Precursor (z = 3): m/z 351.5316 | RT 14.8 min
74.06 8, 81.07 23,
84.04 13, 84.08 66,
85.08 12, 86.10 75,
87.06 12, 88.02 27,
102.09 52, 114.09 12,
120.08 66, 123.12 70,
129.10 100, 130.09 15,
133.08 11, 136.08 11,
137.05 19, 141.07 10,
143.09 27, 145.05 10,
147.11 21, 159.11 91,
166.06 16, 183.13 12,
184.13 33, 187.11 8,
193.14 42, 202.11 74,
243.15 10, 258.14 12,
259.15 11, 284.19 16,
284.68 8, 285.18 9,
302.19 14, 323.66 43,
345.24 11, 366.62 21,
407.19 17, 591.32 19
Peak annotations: 147.11 -> y1 +K, 74.06 -> y1²⁺, 407.19 -> y3 +ME, 591.32 -> y5 +AI, 187.11 -> b2 +SV, 129.10 -> y1-H2O, 130.09 -> y1-NH3, 258.14 -> y2-H2O, 159.11 -> a2, 84.04 -> immonium E-H2O, 84.08 -> immonium K-NH3, 86.10 -> immonium L/I, 120.08 -> immonium F
Potential peptides:
  SVFKAIMEK (confidence 99%)
Calculated mass: 1051.5736 Da
Mass error: -0.6 ppm
Backbone bonds with an ion: 4 of 8
From protein: Plasma protease C1 inhibitor (SERPING1, P05155)
Neutral mass: 1051.573 Da
Order taken from the database: S1-V2, F3-K4, A5-I6, M7-E8

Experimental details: This one is from Homo sapiens. Experimental condition: material: kidney tumour tissue; clinical group: renal cell carcinoma; extract: HLA class I immunopeptides (W6/32 immunoprecipitation); fraction: 3. The spectra come from peptides that were not subjected to protease digestion. Data were collected on Q Exactive HF.